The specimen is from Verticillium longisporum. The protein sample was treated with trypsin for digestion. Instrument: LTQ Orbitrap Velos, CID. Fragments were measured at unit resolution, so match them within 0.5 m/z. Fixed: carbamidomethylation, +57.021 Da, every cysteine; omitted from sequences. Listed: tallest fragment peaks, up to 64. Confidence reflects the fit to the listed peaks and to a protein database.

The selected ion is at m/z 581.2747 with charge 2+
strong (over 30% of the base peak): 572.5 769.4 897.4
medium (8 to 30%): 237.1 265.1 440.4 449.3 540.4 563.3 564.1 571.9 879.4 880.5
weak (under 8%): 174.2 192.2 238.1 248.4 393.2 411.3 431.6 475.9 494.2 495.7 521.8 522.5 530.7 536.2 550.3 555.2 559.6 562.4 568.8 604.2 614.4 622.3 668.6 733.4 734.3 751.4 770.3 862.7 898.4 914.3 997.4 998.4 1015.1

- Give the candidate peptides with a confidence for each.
  TYQTQEYTK - very strong, 99%

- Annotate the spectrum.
  411.3 y3 +YTK; 540.4 y4 +E; 769.4 y6 +TQ; 897.4 y7 +Q; 449.3 y7++; 530.7 y8++ +Y; 265.1 b2 +TY; 494.2 b4 +QT; 622.3 b5 +Q; 914.3 b7 +EY; 879.4 y7-H2O; 440.4 y7-H2O++; 604.2 b5-H2O; 733.4 b6-H2O; 997.4 b8-H2O; 237.1 a2; 572.5 p-H2O++; 770.3 y6 isotope; 898.4 y7 isotope

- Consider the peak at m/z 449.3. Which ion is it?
  What appears at m/z 449.3 is y7++, namely the last 7 residues (QTQEYTK), charge 2+.

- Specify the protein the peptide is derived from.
  Amidase domain-containing protein (BN1708_009017, A0A0G4KEU3), residues 85 to 93; the same sequence is also encoded elsewhere (other genes: 3).

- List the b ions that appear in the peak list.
  b2, b4, b5 and b7.